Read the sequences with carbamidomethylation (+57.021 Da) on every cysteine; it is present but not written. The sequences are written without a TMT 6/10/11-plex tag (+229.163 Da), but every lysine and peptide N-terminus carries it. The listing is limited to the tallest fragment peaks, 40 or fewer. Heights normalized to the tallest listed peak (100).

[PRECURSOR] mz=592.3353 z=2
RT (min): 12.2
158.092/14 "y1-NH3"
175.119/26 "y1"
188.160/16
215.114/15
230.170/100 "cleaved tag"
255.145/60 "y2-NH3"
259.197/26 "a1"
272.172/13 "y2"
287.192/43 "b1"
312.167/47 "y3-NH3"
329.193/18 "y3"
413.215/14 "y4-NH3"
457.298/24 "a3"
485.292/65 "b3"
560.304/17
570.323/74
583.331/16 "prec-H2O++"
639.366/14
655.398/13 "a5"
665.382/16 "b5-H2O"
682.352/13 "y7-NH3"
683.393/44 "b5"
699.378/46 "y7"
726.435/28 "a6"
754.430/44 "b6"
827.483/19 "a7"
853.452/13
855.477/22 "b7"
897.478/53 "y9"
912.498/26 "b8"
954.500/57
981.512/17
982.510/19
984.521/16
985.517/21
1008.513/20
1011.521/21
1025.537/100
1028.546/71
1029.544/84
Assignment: GPTPTATGPR (99%)
Elemental formula: C48[13C]4H87N14[15N]O16; Monoisotopic mass: 1182.6560 Da; Precursor mass error: +0.1 ppm; Bond coverage: 7 of 9; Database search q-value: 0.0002; Protein's organism: Rattus norvegicus

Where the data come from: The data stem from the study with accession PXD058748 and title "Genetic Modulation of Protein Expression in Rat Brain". The sample was prepared from Rattus norvegicus. Conditions of this sample: material: whole brain. enzyme=trypsin. MS instrument: Orbitrap Fusion | fragmentation: HCD.